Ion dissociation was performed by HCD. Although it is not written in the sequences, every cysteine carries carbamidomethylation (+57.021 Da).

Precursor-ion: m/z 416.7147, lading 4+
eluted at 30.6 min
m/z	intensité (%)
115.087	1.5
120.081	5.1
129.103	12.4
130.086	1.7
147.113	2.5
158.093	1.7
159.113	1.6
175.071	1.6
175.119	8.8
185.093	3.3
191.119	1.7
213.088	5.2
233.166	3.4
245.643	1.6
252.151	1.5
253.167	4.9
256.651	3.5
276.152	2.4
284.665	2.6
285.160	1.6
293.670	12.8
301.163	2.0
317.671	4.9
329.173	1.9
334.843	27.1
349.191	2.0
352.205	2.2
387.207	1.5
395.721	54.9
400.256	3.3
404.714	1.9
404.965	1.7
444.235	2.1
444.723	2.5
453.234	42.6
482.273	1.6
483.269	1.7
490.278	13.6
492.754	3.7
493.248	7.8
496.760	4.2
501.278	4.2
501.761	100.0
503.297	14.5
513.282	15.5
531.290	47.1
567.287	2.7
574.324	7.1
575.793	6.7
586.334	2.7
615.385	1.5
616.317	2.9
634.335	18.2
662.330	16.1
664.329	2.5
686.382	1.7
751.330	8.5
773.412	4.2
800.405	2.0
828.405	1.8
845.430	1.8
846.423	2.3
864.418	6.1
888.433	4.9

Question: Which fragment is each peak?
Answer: 175.12: y1, 490.28: y4, 245.64: y4 2+, 352.21: y6 2+, 395.72: y7 2+, 453.23: y8 2+, 501.76: y9 2+, 334.84: y9 3+, 531.29: b5, 662.33: b6, 158.09: y1-NH3, 773.41: y7-NH3, 387.21: y7-NH3 2+, 888.43: y8-NH3, 444.72: y8-NH3 2+, 492.75: y9-H2O 2+, 493.25: y9-NH3 2+, 253.17: b2-NH3, 513.28: b5-H2O, 503.30: a5, 634.34: a6, 175.07: internal SS, 185.09: internal PD-CO, 213.09: internal PD, 301.16: internal SGR, 120.08: imm(F)

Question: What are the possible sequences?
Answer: LRSSSMPDSGRPAFR
Certainty: 0.99